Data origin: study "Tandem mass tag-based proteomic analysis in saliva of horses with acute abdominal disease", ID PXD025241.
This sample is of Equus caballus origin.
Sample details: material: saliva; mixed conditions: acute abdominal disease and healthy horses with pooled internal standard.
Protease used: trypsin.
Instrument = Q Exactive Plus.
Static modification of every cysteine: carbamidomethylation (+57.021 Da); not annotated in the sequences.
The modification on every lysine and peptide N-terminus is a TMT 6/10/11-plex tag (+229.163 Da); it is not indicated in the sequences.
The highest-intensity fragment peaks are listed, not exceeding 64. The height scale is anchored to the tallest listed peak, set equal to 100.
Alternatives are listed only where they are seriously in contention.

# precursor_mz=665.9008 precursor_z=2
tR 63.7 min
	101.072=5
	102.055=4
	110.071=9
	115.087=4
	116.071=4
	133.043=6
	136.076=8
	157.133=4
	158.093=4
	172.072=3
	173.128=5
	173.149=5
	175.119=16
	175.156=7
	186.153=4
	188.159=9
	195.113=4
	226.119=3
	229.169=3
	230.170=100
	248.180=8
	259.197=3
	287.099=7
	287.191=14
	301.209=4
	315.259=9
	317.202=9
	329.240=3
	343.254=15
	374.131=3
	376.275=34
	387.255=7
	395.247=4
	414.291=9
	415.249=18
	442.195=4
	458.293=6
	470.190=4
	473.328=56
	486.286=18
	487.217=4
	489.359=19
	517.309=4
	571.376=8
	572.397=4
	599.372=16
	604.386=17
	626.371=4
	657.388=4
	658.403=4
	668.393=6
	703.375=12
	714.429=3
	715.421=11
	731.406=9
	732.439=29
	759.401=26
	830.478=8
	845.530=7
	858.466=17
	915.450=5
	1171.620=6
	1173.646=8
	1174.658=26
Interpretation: GQAICVPK
Estimated confidence: very strong, 99%
Modified residues: only the fixed ones; Molecular formula: C53[13C]8H105N13[15N]2O15S; Calculated mass: 1329.7844 Da; Precursor mass error: +2.0 ppm; Explained intensity: 51%; Bond coverage: 7 of 7; Protein: Fc gamma binding protein (FCGBP, A0A3Q2I7S8); Protein positions: 1360-1367; Termini: one end was not made by the enzyme; Residues whose order the peaks leave open: none
Labelled peaks: 101.072 -> Imm-Q | 133.043 -> Imm-C(cam) | 230.170 -> cleaved tag | 259.197 -> a1 | 287.191 -> b1 | 376.275 -> y1 | 387.255 -> a2 | 415.249 -> b2 | 458.293 -> a3 | 473.328 -> y2 | 486.286 -> b3 | 571.376 -> a4 | 572.397 -> y3 | 599.372 -> b4 | 657.388 -> parent-NH3++ | 731.406 -> a5 | 759.401 -> b5 | 830.478 -> a6 | 858.466 -> b6